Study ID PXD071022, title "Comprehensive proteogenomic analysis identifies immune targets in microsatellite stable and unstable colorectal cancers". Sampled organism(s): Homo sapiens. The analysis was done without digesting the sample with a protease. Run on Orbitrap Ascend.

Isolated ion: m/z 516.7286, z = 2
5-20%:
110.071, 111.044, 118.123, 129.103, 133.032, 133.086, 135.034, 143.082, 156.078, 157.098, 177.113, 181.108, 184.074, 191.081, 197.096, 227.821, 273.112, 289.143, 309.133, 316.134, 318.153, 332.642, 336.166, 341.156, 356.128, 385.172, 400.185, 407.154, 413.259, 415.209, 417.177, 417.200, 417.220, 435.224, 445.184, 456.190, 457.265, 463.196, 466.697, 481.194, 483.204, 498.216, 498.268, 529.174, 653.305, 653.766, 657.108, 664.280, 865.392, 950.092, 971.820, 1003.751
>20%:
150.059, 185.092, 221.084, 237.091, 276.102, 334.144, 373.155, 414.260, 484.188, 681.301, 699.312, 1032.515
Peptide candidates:
1. QPM(ox)QPTPSM (firm)
Modifications: oxidation on M3
Chemical formula: C42H69N11O15S2
Error: +1.0 ppm
Share of listed intensity explained: 37%
Cleavages seen: 4 of 8
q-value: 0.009
Protein: Interferon regulatory factor 6 (IRF6, O14896)
Protein positions: 450-458
Taxon: Homo sapiens
Annotation: y1 150.059 | y2 237.091 | y3 334.144 | b3 373.155 | b6 699.312 | y3-H2O 316.134 | y4-H2O 417.177 | b3-NH3 356.128 | b4-H2O 483.204 | b4-NH3 484.188 | b6-H2O 681.301 | b8-H2O 865.392